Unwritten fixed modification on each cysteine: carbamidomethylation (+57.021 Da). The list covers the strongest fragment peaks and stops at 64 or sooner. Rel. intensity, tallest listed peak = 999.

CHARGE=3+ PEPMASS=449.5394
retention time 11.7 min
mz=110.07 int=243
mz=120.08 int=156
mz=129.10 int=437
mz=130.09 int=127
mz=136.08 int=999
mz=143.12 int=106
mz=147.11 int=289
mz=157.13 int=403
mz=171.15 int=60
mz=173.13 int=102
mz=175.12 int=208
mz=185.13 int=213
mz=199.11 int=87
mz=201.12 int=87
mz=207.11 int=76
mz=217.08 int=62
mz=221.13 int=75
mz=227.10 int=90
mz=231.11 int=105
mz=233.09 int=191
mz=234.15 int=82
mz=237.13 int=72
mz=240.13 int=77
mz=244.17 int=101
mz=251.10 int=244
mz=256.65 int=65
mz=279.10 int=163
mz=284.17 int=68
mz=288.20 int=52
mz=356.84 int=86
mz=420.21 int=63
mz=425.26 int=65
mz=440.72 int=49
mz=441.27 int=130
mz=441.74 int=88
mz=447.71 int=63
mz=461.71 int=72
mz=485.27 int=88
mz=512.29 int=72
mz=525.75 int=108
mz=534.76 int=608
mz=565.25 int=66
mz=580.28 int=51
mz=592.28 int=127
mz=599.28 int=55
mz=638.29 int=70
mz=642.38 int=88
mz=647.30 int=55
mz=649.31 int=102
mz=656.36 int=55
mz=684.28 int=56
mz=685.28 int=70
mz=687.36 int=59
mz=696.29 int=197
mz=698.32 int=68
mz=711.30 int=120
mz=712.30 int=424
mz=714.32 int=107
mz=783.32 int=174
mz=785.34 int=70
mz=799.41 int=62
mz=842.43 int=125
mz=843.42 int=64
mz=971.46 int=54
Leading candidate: YDPEKDEWHK (prob. 0.99)
Precursor mass error: +1.8 ppm
Explained intensity: 43%
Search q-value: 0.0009
From protein: Kelch-like protein 9 (Klhl9, Q6ZPT1)
Protein positions: 567-576
Observed mass: 1345.596 Da
Ions assigned: 110.07 (H immonium) | 129.10 (y1-H2O) | 130.09 (y1-NH3) | 136.08 (Y immonium) | 147.11 (y1) | 251.10 (a2) | 279.10 (b2) | 284.17 (y2) | 356.84 (y8³⁺) | 525.75 (y8-H2O²⁺) | 534.76 (y8²⁺) | 592.28 (y9²⁺) | 714.32 (y5) | 842.43 (y6) | 971.46 (y7)

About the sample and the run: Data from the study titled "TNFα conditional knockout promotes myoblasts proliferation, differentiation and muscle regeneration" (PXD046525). Sample from Mus musculus. Sample details: material: primary myoblasts; genotype: floxed control (Tnf flox); time: 2 days differentiation; extract: cytoplasmic protein fraction. The digestion used trypsin. Measured on Orbitrap Exploris 480 (HCD).